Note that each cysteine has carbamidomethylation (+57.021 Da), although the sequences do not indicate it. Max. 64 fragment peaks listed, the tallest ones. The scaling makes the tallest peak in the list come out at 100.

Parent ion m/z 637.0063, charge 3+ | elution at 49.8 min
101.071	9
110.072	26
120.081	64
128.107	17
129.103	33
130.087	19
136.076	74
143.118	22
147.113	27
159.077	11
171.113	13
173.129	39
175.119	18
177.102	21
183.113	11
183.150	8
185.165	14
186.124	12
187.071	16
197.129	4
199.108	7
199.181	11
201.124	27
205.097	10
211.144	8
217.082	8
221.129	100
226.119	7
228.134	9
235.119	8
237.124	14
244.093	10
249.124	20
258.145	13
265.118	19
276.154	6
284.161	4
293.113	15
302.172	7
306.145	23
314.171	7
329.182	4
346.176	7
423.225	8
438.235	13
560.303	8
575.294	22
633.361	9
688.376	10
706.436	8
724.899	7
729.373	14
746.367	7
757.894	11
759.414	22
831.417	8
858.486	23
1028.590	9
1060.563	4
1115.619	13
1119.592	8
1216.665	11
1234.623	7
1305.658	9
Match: VTYESLTSGIVAIHSGFK, probability 0.99
Elemental formula: C87H137N21O27 | Calculated mass: 1907.9993 Da | Precursor mass error: -1.2 ppm | Intensity explained: 58% | Bonds covered: 10 of 17 | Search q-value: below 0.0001 | Protein match: 2-methoxy-6-polyprenyl-1,4-benzoquinol methylase, mitochondrial (COQ5, Q5HYK3) | Residues: 309-326 | Observed mass: 1907.997 Da | Order not fixed by the main ion series: V1-T2, Y3-L6, G9-I10, S15-F17
Marked peaks:
m/z 136.076: Y immonium
m/z 120.081: F immonium
m/z 173.129: a2
m/z 129.103: y1-H2O
m/z 201.124: b2
m/z 147.113: y1
m/z 110.072: H immonium
m/z 858.486: y8
m/z 143.118: internal-GI-CO
m/z 759.414: y7
m/z 575.294: y5
m/z 177.102: internal-GF-CO
m/z 130.087: y1-NH3
m/z 265.118: internal-TY
m/z 293.113: internal-YE
m/z 237.124: internal-TY-CO
m/z 171.113: internal-GI
m/z 1115.619: y11
m/z 258.145: internal-SGI
m/z 438.235: y4
m/z 1216.665: y12
m/z 183.113: b2-H2O
m/z 205.097: internal-GF
m/z 688.376: y6
m/z 1028.590: y10
m/z 217.082: internal-ES
m/z 346.176: b3-H2O
m/z 302.172: internal-SLT
m/z 284.161: internal-SLT-H2O

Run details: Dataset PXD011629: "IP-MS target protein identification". Experimental condition: material: SDS-PAGE gel band of immunoprecipitate; treatment: immunoprecipitation with monoclonal antibody; extract: antibody pull-down, in-gel digest. Protease: trypsin. Precursor fragmentation: HCD.